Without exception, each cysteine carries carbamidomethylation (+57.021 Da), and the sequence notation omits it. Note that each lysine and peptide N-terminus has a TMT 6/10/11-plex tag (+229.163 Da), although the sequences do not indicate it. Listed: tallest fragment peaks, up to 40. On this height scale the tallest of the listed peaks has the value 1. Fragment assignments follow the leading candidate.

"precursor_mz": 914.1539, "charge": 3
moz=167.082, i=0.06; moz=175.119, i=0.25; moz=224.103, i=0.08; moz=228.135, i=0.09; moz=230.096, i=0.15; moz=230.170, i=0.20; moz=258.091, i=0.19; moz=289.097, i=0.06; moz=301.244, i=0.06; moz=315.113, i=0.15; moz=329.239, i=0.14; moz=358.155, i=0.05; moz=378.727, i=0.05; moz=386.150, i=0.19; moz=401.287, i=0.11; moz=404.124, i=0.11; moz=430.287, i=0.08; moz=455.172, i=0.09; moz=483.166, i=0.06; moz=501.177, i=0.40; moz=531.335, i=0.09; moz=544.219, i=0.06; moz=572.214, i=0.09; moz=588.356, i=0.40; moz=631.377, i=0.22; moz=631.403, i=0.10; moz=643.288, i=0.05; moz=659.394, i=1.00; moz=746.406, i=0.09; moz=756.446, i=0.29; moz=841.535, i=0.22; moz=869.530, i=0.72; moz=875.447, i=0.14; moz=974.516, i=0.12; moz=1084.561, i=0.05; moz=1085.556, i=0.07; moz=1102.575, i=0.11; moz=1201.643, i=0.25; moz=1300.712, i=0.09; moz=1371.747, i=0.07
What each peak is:
| m/z | ion |
|---|---|
| 175.12 | y1 |
| 401.29 | y3 |
| 631.38 | y5 |
| 746.41 | y6 |
| 875.45 | y7 |
| 974.52 | y8 |
| 1102.58 | y9 |
| 1201.64 | y10 |
| 1300.71 | y11 |
| 1371.75 | y12 |
| 329.24 | b1 |
| 430.29 | b2 |
| 531.34 | b3 |
| 588.36 | b4 |
| 659.39 | b5 |
| 756.45 | b6 |
| 869.53 | b7 |
| 1084.56 | y9-H2O |
| 1085.56 | y9-NH3 |
| 301.24 | a1 |
| 631.40 | a5 |
| 841.54 | a7 |
| 228.14 | internal VQ |
| 230.10 | internal PC-CO |
| 258.09 | internal PC |
| 289.10 | internal CGA |
| 315.11 | internal PCG |
| 386.15 | internal PCGA |
| 404.12 | internal CGAD |
| 501.18 | internal PCGAD |
| 572.21 | internal PCGADA |
| 230.17 | tag ion |
Assignment: VTTGAPIPCGADAVVQVEDTELIR
P(correct): 0.99
Calculated mass: 2739.4316 Da | Intensity explained: 93% | Backbone bonds with an ion: 17 of 23 | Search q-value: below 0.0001 | Source protein: Gephyrin (Gphn, Q8BUV3) | Species: Mus musculus | Order taken from the database: P8-D12, T20-E21

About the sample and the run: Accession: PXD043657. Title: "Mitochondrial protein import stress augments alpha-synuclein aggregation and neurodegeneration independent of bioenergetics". Sample from Mus musculus. The proteins underwent trypsin digestion. Mass spectrometer used: Orbitrap Fusion Lumos.